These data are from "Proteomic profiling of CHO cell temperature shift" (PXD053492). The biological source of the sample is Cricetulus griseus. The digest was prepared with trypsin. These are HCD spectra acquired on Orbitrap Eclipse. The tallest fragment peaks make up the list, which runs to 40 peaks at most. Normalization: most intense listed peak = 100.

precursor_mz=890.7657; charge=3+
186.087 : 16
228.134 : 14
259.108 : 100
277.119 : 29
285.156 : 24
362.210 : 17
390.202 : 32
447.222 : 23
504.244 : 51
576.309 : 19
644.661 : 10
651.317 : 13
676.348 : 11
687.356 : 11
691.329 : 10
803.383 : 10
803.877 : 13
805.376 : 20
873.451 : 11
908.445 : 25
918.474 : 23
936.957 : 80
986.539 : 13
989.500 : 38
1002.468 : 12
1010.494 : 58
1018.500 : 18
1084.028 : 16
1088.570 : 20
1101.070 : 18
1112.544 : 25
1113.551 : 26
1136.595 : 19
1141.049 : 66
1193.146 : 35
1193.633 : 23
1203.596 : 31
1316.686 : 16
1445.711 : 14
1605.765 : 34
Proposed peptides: {"[Acetyl]-SFLGGFFGPIC[Carbamidomethyl]EIDVALNDGESRK": 0.99}
Mods: acetylation on the N-terminus and carbamidomethylation on C11; Bonds covered: 17 of 23; Source protein: VPS26 retromer complex component A (Vps26a, A0A8C2LYK8); Position in protein: 34-57; Taxon: Cricetulus griseus; Measured neutral mass: 2669.275 Da; Residues the ladder does not order: S1-F2, P9-I10, G20-K24
Peak assignments: 259.11 b2-H2O, 936.96 y17^2+, 1141.05 y21^2+, 1010.49 y18^2+, 504.24 b5, 989.50 y9, 1605.77 y14, 390.20 b3, 1203.60 y11, 277.12 b2, 908.45 y16^2+, 1112.54 y20^2+, 918.47 y8, 447.22 b4, 805.38 y7, 1088.57 y10, 576.31 y5, 362.21 a3, 1084.03 y19^2+, 1316.69 y12, 1445.71 y13, 228.13 internal LN, 651.32 b6, 803.38 y14^2+, 691.33 y6